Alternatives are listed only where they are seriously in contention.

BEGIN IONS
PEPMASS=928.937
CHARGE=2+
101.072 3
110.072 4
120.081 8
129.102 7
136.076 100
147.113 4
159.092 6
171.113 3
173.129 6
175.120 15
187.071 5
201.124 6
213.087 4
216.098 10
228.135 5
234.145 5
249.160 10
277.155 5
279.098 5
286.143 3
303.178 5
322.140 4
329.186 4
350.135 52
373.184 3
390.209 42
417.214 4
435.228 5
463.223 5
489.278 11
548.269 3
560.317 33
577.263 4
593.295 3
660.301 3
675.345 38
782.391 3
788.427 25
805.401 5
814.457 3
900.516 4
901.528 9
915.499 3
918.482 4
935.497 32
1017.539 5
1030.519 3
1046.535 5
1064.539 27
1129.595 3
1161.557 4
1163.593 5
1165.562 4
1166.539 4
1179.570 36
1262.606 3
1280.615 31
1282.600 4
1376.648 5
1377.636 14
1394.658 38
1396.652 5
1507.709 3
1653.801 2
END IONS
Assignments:
  101.072 imm. Q
  120.081 imm. F
  136.076 imm. Y
  171.113 internal-AV
  175.120 y(1)
  187.071 b(2)
  216.098 internal-NT
  228.135 internal-LN
  249.160 internal-YL-28
  277.155 internal-YL
  279.098 internal-DY
  286.143 internal-DAV
  303.178 y(2)
  322.140 a(3)
  350.135 b(3)
  373.184 y(3)-17
  390.209 y(3)
  435.228 a(4)
  463.223 b(4)
  489.278 y(4)
  560.317 y(5)
  577.263 b(5)
  660.301 b(6)-18
  675.345 y(6)
  788.427 y(7)
  935.497 y(8)
  1046.535 y(9)-18
  1064.539 y(9)
  1161.557 y(10)-18
  1179.570 y(10)
  1262.606 y(11)-18
  1280.615 y(11)
  1376.648 y(12)-18
  1377.636 y(12)-17
  1394.658 y(12)
Putative peptide: ADYLNTDEFIDAVSQR (99%)
PTMs: none
Elemental formula: C80H121N21O30
Explained intensity: 83%
Bonds covered: 14 of 15
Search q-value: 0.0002
Organism: Trypanosoma brucei
Precursor neutral mass: 1855.859 Da
Order taken from the database: A1-D2

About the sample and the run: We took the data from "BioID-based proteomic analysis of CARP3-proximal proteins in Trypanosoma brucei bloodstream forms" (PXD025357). The sample was sourced from Trypanosoma brucei. Recorded for this sample: material: cells; time: bloodstream form. The protease used was trypsin. Source instrument: Q Exactive. Note that fragments of known charge are reported as if singly charged.